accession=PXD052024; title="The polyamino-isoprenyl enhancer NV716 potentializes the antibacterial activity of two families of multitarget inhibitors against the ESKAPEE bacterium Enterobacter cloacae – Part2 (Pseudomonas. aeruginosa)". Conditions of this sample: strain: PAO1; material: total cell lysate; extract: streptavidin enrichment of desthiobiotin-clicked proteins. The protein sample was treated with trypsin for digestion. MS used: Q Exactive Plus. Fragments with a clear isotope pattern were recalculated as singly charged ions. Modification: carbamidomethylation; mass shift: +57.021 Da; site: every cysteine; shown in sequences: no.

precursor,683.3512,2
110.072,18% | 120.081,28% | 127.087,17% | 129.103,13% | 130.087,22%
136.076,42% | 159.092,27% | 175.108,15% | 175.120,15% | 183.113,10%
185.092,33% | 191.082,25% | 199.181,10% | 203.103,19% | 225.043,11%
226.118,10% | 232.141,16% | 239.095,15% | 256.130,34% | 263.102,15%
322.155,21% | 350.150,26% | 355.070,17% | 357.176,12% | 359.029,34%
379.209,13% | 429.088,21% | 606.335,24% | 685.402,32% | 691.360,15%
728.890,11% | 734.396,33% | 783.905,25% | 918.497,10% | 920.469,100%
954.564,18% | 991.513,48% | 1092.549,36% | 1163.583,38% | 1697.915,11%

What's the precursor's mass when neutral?
1364.688 Da, from (m/z − 1.00728) × 2.

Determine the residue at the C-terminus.
Arginine [R].

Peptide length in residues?
Residue count: 12.

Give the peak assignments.
  175.120 y1 +R
  232.141 y2 +G
  379.209 y3 +F
  606.335 y5 +NL
  734.396 y6 +Q
  920.469 y7 +W
  991.513 y8 +A
  1092.549 y9 +T
  1163.583 y10 +A
  203.103 b2 +TT
  185.092 b2-H2O
  256.130 b3-H2O
  357.176 b4-H2O
  175.108 a2
  120.081 F immonium
  159.092 W immonium

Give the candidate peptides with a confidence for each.
#1 TTATAWQNLFGR: 0.99

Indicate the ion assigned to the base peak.
m/z 920.469 is assigned as y7, that is, the last 7 residues (WQNLFGR), charge 1+.

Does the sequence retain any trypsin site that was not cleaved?
No.